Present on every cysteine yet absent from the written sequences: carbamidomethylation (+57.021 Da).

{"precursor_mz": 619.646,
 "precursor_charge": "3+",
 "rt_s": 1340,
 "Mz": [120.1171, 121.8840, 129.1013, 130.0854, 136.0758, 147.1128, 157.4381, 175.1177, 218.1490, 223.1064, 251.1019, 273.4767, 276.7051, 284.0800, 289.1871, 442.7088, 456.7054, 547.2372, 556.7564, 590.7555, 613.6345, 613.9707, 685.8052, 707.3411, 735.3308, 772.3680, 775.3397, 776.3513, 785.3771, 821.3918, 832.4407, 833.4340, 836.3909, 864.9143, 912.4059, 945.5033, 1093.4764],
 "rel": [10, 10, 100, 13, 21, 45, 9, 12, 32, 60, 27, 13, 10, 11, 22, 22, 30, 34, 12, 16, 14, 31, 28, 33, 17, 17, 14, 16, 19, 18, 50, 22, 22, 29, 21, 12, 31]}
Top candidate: KSVETDDHLSEEVVAAK, secure
PTMs: none; Elemental formula: C78H129N21O31; Monoisotopic mass: 1855.9163 Da; Share of listed intensity explained: 58%; Bonds covered: 12 of 16; Neutral mass: 1855.916 Da; Order not fixed by the main ion series: V3-E4, T5-D7
Peak labels:
  147.1128 y1
  218.1490 y2
  289.1871 y3
  832.4407 y8
  707.3411 y13(2+)
  821.3918 y15(2+)
  864.9143 y16(2+)
  775.3397 b7
  912.4059 b8
  456.7054 b8(2+)
  556.7564 b10(2+)
  685.8052 b12(2+)
  735.3308 b13(2+)
  129.1013 y1-H2O
  130.0854 y1-NH3
  776.3513 b14-NH3(2+)
  613.6345 p-H2O(3+)
  613.9707 p-NH3(3+)

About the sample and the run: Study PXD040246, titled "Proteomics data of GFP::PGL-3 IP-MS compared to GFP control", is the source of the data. The material is from Caenorhabditis elegans. The sample: material: embryos; treatment: heat stress (26 °C); extract: GFP-Trap immunoprecipitation. The digest was prepared with trypsin. These are HCD spectra acquired on Orbitrap Exploris 480.